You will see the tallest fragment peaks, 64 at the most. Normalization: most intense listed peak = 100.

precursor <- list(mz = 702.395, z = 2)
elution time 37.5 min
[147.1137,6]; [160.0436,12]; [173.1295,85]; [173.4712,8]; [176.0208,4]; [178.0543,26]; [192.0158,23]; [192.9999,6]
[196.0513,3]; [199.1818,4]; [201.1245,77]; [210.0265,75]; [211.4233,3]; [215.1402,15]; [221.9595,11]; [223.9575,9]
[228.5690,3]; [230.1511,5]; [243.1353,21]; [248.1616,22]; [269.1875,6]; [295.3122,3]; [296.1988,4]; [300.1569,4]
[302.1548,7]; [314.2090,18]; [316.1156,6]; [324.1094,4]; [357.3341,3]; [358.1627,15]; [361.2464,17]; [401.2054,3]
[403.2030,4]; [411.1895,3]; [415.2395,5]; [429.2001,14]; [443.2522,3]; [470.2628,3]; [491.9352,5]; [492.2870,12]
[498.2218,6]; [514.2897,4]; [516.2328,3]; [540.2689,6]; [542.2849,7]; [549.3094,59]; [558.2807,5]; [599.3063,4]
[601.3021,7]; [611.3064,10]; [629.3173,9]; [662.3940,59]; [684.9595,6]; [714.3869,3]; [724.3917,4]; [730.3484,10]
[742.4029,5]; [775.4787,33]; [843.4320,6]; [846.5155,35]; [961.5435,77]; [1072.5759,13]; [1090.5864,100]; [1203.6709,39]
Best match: SLIEDAILGMITK - 99%
Elemental formula: C62H110N14O20S; Calculated monoisotopic mass: 1402.7742 Da; Matched intensity: 74%; Protein: Zinc ribbon domain protein (KsCSTR_46720, Q1PW64); Position in protein: 105-117; Organism: Kuenenia stuttgartiensis; Measured neutral mass: 1402.775 Da; Order taken from the database: S1-L2
Annotated peaks: 147.11 = y(1), 248.16 = y(2), 361.25 = y(3), 492.29 = y(4), 549.31 = y(5), 662.39 = y(6), 775.48 = y(7), 846.52 = y(8), 961.54 = y(9), 1090.59 = y(10), 1203.67 = y(11), 201.12 = b(2), 314.21 = b(3), 443.25 = b(4), 558.28 = b(5), 629.32 = b(6), 742.40 = b(7), 230.15 = y(2)-H2O, 1072.58 = y(10)-H2O, 296.20 = b(3)-H2O, 540.27 = b(5)-H2O, 611.31 = b(6)-H2O, 724.39 = b(7)-H2O, 173.13 = a(2), 215.14 = internal IT, 243.14 = internal IE, 300.16 = internal DAI, 302.15 = internal LGM, 316.12 = internal EDA, 358.16 = internal IED, 403.20 = internal GMIT, 415.24 = internal ILGM, 429.20 = internal IEDA

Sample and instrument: Sample source (organism): Candidatus Kuenenia stuttgartensis. Sample details: run type: fraction series; strain: CSTR1; material: cell extract; extract: size exclusion fraction F18 (0.5 mL); fraction: F18. Cleaved with trypsin. Data were collected with HCD fragmentation on Orbitrap Fusion.